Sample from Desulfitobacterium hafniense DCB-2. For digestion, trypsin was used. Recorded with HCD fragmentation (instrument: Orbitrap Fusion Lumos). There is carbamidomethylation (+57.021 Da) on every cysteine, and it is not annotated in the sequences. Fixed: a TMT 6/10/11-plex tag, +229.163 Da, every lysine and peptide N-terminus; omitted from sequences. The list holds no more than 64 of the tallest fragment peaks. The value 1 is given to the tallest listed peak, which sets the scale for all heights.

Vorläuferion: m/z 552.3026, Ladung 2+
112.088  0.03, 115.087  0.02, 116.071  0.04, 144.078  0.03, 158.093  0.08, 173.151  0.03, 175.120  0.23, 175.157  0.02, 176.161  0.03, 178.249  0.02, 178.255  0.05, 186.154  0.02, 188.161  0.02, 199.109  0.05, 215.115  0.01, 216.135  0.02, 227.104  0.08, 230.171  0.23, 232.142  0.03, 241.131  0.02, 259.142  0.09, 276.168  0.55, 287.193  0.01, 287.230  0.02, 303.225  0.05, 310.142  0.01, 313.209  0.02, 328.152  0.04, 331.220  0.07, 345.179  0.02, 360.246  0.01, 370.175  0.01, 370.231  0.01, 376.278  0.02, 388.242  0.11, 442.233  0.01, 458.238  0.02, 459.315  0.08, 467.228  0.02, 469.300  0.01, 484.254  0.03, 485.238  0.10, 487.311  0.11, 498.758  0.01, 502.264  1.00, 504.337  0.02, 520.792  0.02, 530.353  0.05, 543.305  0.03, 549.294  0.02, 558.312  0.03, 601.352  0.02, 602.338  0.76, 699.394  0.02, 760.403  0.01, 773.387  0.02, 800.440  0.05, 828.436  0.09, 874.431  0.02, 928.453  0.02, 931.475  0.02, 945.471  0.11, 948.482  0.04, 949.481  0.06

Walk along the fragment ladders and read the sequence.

A precursor at m/z 552.3026 with charge 2+ means a neutral mass of 1102.591 Da.

Take water plus a proton (19.018) as the start and read the y series from the C-terminus:
y1 175.120: +156.102 = R
y2 276.168: +101.048 = T
y4 502.264: +226.096 = a gap that may be E + P (this step gives no order)
y 773.387: +271.123 = a gap that may be D + R (this step gives no order)
Whole peptide (MH+) minus the last y ion: 330.21 = T with the terminal +229.16

Reading from the N-terminal end, the b series starts at a proton (1.007):
b1 331.220: +330.213 = T with the terminal +229.16
b2 388.242: +57.022 = G
b3 487.311: +99.069 = V
b4 602.338: +115.027 = maybe D
b5 699.394: +97.056 = P
b6 828.436: +129.042 = E
From the last b ion to the whole peptide (MH+ - H2O): 257.15 = a gap that may be R + T (this step gives no order)

That gives TGV[gap 115.027]PETR; these steps do not settle the rest.

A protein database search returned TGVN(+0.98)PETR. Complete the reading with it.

Gap 115.027 -> N(+0.98) (115.027)
The whole peptide comes to 1102.582 Da, against 1102.591 measured.

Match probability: 0.99
Labelled peaks: 175.120 (y1), 276.168 (y2), 502.264 (y4), 773.387 (y7), 331.220 (b1), 388.242 (b2), 487.311 (b3), 602.338 (b4), 699.394 (b5), 828.436 (b6), 158.093 (y1-17), 259.142 (y2-17), 484.254 (y4-18), 485.238 (y4-17), 370.231 (b2-18), 469.300 (b3-18), 303.225 (a1), 360.246 (a2), 459.315 (a3), 800.440 (a6), 199.109 (int PE-28), 227.104 (int PE), 310.142 (int PET-18), 328.152 (int PET), 112.088 (R-17 immonium), 230.171 (tag ion)